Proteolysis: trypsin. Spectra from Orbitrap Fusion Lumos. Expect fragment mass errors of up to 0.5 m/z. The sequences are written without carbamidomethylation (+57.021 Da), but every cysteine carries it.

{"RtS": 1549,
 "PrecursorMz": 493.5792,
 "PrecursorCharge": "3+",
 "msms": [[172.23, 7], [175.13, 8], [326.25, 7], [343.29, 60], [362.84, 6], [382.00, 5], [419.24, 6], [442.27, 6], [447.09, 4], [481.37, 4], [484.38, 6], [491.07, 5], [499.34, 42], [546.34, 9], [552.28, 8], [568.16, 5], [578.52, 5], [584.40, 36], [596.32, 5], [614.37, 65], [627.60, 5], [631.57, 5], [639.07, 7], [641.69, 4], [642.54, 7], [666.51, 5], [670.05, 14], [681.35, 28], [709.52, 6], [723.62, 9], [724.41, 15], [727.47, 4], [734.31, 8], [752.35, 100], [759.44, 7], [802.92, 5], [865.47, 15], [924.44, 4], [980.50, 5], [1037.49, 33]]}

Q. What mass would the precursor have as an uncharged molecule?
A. Neutral mass: 1477.716 Da; formula: (m/z − 1.00728) × 3.

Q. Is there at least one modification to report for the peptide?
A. No, nothing to report.

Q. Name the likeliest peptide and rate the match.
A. ALDHDEAIDGVPAR
Reliability: 99%

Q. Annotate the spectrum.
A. 172.23 (y3 2+); 175.13 (y1); 326.25 (y3-NH3); 343.29 (y3); 419.24 (b4-H2O); 442.27 (y4); 481.37 (y5-H2O); 499.34 (y5); 552.28 (b5); 596.32 (y6-H2O); 614.37 (y6); 681.35 (b6); 709.52 (y7-H2O); 724.41 (a7); 727.47 (y7); 734.31 (b7-H2O); 752.35 (b7); 865.47 (b8); 980.50 (b9); 1037.49 (b10)